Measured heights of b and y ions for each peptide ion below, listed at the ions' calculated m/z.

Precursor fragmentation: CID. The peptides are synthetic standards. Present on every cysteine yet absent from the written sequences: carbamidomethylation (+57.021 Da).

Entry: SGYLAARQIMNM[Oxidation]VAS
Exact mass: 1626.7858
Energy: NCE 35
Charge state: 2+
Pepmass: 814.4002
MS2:
[276.155, 1] [y3]
[308.124, 1] [b3]
[360.195, 1] [b7(2+)]
[421.208, 1] [b4]
[423.191, 2] [y4]
[424.225, 1] [b8(2+)]
[492.245, 2] [b5]
[533.263, 1] [y9(2+)]
[537.234, 4] [y5]
[546.287, 1] [b10(2+)]
[563.282, 3] [b6]
[603.308, 3] [b11(2+)]
[604.300, 1] [y11(2+)]
[660.842, 1] [y12(2+)]
[668.274, 11] [y6]
[676.826, 35] [b12(2+)]
[719.383, 3] [b7]
[726.360, 45] [b13(2+)]
[742.373, 1] [y13(2+)]
[761.879, 100] [b14(2+)]
[781.358, 3] [y7]
[847.442, 3] [b8]
[909.417, 1] [y8]
[960.526, 17] [b9]
[1065.518, 1] [y9]
[1091.567, 17] [b10]
[1136.555, 2] [y10]
[1205.609, 6] [b11]
[1207.592, 1] [y11]
[1320.676, 1] [y12]
[1352.645, 3] [b12]
[1451.713, 1] [b13]

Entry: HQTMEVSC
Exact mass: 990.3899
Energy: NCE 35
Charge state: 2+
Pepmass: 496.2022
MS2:
[179.048, 19] [y1]
[266.081, 62] [y2]
[266.125, 62] [b2]
[363.666, 1] [b6(2+)]
[365.149, 12] [y3]
[367.172, 1] [b3]
[407.182, 2] [b7(2+)]
[625.232, 1] [y5]
[627.255, 14] [b5]
[726.280, 100] [y6]
[726.324, 100] [b6]
[813.356, 44] [b7]
[854.338, 1] [y7]

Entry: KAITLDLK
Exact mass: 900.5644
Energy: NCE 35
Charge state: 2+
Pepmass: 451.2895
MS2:
[147.113, 11] [y1]
[200.139, 5] [b2]
[260.197, 75] [y2]
[264.181, 1] [b5(2+)]
[295.181, 5] [y5(2+)]
[313.223, 6] [b3]
[321.695, 1] [b6(2+)]
[351.723, 2] [y6(2+)]
[375.224, 7] [y3]
[378.237, 1] [b7(2+)]
[387.242, 10] [y7(2+)]
[414.271, 3] [b4]
[488.308, 6] [y4]
[527.355, 4] [b5]
[589.356, 29] [y5]
[642.382, 100] [b6]
[702.440, 50] [y6]
[755.466, 23] [b7]
[773.477, 95] [y7]

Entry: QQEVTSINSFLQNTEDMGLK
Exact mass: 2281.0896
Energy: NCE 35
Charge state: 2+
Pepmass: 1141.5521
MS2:
[317.218, 1] [y3]
[386.167, 4] [b3]
[448.259, 17] [y4]
[485.235, 4] [b4]
[563.286, 11] [y5]
[574.784, 1] [y10(2+)]
[586.283, 3] [b5]
[648.319, 2] [y11(2+)]
[673.315, 3] [b6]
[692.328, 8] [y6]
[748.856, 2] [y13(2+)]
[786.399, 9] [b7]
[793.376, 14] [y7]
[805.398, 1] [y14(2+)]
[899.438, 9] [y16(2+)]
[900.442, 7] [b8]
[907.419, 49] [y8]
[987.474, 7] [b9]
[1013.494, 6] [y18(2+)]
[1035.478, 42] [y9]
[1077.523, 12] [y19(2+)]
[1148.562, 25] [y10]
[1247.627, 8] [b11]
[1295.630, 33] [y11]
[1375.685, 9] [b12]
[1382.662, 35] [y12]
[1489.728, 3] [b13]
[1496.705, 100] [y13]
[1590.776, 1] [b14]
[1609.789, 15] [y14]
[1696.821, 26] [y15]
[1719.818, 3] [b15]
[1797.869, 20] [y16]
[1834.845, 3] [b16]
[1896.937, 4] [y17]
[1965.886, 3] [b17]

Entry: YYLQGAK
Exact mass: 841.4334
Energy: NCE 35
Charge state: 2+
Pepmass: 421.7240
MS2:
[147.113, 3] [y1]
[202.119, 1] [y4(2+)]
[218.150, 1] [y2]
[258.661, 1] [y5(2+)]
[275.171, 6] [y3]
[327.134, 38] [b2]
[340.192, 1] [y6(2+)]
[403.230, 11] [y4]
[440.218, 4] [b3]
[516.314, 100] [y5]
[568.277, 2] [b4]
[625.298, 1] [b5]
[679.377, 12] [y6]
[696.335, 2] [b6]

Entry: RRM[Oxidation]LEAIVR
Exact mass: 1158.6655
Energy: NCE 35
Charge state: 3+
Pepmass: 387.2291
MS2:
[157.108, 10] [b2(2+)]
[175.119, 51] [y1]
[194.139, 3] [y3(2+)]
[230.626, 14] [b3(2+)]
[274.187, 16] [y2]
[287.168, 8] [b4(2+)]
[294.179, 3] [y5(2+)]
[313.210, 2] [b2]
[350.721, 4] [y6(2+)]
[351.689, 50] [b5(2+)]
[387.208, 1] [b6(2+)]
[387.271, 1] [y3]
[424.239, 2] [y7(2+)]
[443.750, 41] [b7(2+)]
[458.309, 50] [y4]
[460.245, 4] [b3]
[493.284, 100] [b8(2+)]
[502.289, 11] [y8(2+)]
[587.351, 8] [y5]
[700.435, 7] [y6]
[773.409, 1] [b6]
[886.493, 1] [b7]

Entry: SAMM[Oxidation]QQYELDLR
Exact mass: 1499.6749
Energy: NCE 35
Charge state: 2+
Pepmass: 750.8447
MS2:
[288.203, 41] [y2]
[290.117, 2] [b3]
[403.230, 29] [y3]
[437.152, 10] [b4]
[468.743, 2] [y7(2+)]
[516.314, 35] [y4]
[565.211, 13] [b5]
[606.290, 44] [y9(2+)]
[645.357, 44] [y5]
[671.810, 100] [y10(2+)]
[693.269, 25] [b6]
[707.329, 21] [y11(2+)]
[808.420, 49] [y6]
[856.333, 17] [b7]
[936.479, 27] [y7]
[985.375, 20] [b8]
[1064.537, 34] [y8]
[1098.459, 22] [b9]
[1211.573, 10] [y9]
[1213.486, 21] [b10]
[1326.570, 9] [b11]
[1342.613, 2] [y10]